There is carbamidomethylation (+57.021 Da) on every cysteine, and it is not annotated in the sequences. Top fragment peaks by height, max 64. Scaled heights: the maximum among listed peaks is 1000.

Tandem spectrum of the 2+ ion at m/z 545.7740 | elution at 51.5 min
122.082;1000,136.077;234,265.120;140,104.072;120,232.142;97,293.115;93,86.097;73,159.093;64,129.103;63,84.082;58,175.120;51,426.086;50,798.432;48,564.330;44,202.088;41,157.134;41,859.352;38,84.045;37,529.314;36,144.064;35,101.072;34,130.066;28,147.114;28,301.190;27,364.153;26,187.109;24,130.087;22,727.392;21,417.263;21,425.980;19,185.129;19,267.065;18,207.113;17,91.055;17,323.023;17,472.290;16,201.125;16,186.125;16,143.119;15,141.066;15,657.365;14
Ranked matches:
1. YEAYFNRK, probability 99%
Formula: C51H71N13O14
Share of listed intensity explained: 30%
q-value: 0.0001
Protein match: Cytochrome c oxidase subunit 5A, mitochondrial (8034582, B7Q1Q0)
Taxon: Ixodes scapularis
Order taken from the database: Y1-E2, N6-R7
Matched peaks: y1 = 147.114 | y3 = 417.263 | y4 = 564.330 | y5 = 727.392 | y6 = 798.432 | b2 = 293.115 | b3 = 364.153 | y1-H2O = 129.103 | y1-NH3 = 130.087 | a2 = 265.120 | imm. E-H2O = 84.045 | imm. K-NH3 = 84.082 | imm. Y = 136.077

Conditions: The study covers Ixodes scapularis and Oryctolagus cuniculus. The sample: extract: urea protein extract, trypsin digest. The protease used was trypsin. Instrument used: Q Exactive HF.